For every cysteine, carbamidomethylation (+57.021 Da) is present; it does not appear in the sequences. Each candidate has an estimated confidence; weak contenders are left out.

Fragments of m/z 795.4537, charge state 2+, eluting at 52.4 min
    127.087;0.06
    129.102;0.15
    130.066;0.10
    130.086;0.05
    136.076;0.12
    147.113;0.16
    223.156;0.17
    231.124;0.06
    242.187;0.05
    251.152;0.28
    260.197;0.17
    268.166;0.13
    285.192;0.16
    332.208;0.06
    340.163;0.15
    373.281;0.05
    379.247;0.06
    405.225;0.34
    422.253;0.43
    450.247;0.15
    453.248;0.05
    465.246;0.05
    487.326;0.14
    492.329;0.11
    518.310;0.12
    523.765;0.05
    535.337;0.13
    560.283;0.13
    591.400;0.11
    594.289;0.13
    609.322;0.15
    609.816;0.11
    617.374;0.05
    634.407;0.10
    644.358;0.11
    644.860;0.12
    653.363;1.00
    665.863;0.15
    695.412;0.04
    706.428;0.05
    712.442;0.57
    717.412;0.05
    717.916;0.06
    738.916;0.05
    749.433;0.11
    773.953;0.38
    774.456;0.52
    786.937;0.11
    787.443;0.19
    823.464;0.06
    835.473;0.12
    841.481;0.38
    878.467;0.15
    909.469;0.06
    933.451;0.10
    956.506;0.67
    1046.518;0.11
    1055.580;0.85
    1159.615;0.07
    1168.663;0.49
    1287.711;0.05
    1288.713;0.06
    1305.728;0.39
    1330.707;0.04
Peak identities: 147.113 (y1); 260.197 (y2); 373.281 (y3); 487.326 (y4); 712.442 (y6); 841.481 (y7); 956.506 (y8); 1055.580 (y9); 1168.663 (y10); 1305.728 (y11); 653.363 (y11²⁺); 738.916 (y12²⁺); 285.192 (b2); 422.253 (b3); 535.337 (b4); 634.407 (b5); 749.433 (b6); 878.467 (b7); 609.322 (b10²⁺); 1330.707 (b11); 665.863 (b11²⁺); 129.102 (y1-H2O); 130.086 (y1-NH3); 242.187 (y2-H2O); 695.412 (y6-NH3); 823.464 (y7-H2O); 1287.711 (y11-H2O); 644.358 (y11-H2O²⁺); 644.860 (y11-NH3²⁺); 268.166 (b2-NH3); 405.225 (b3-NH3); 518.310 (b4-NH3); 617.374 (b5-NH3); 786.937 (precursor-NH3²⁺); 223.156 (internal HL-CO); 251.152 (internal HL); 340.163 (internal PQN); 453.248 (internal PQNL); 465.246 (internal HLVD); 787.443 (precursor-NH3²⁺ 13C); 1288.713 (y11-H2O 13C)
Proposed sequence: LK[Carbamyl]HLVDEPQNLIK - 0.65; alternatively [Carbamyl]-LKHLVDEPQNLIK - 0.25
These differ only in where the modification sits.
Neutral mass: 1588.893 Da

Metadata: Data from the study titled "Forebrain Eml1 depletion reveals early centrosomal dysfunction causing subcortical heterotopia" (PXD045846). The sample was prepared from Mus musculus. Experimental condition: strain: Neuro2A; material: cells; genotype: BioID-EML1 T243A mutant; treatment: biotin; dose: 0.05 mM; extract: streptavidin pull-down of biotinylated proteins. Proteins were cut into peptides with trypsin. Recorded with HCD fragmentation (instrument: Q Exactive).